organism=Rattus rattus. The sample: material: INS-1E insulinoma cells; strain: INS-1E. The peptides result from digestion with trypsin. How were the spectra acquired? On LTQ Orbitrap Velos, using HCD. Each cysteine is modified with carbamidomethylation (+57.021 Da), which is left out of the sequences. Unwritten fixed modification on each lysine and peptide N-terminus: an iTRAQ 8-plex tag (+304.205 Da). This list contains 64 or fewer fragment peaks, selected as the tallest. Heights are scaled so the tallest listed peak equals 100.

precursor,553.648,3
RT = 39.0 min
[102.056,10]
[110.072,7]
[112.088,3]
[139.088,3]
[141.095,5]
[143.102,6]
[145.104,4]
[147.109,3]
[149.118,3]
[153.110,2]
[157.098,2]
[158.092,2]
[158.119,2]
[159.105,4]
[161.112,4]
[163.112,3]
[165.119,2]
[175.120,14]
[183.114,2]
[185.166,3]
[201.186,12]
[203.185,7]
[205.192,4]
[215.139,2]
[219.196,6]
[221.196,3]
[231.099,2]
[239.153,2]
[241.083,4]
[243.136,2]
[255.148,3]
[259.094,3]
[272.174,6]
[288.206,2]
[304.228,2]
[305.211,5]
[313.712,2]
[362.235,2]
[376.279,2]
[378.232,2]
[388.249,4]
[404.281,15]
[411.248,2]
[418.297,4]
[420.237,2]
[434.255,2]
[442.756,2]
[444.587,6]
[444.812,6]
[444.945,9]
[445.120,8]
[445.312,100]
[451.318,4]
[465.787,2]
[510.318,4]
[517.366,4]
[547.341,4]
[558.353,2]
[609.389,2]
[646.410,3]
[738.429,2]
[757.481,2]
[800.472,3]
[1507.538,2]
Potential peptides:
1) VIEEEEVVRPR	99%
Modified residues: only the fixed ones
Elemental formula: C65[13C]7H123N20[15N]O23
Calculated mass: 1657.9306 Da
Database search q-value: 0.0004
Observed mass: 1657.922 Da
Order taken from the database: V7-R9
Fragment annotation:
* 102.056 = imm. E
* 112.088 = imm. R-NH3
* 158.092 = y1-NH3
* 175.120 = y1
* 255.148 = y2-NH3
* 272.174 = y2
* 305.211 = tag ion
* 313.712 = y5++
* 376.279 = a1
* 378.232 = y6++
* 404.281 = b1
* 411.248 = y3-NH3
* 442.756 = y7++
* 510.318 = y4-NH3
* 517.366 = b2
* 609.389 = y5-NH3
* 646.410 = b3
* 738.429 = y6-NH3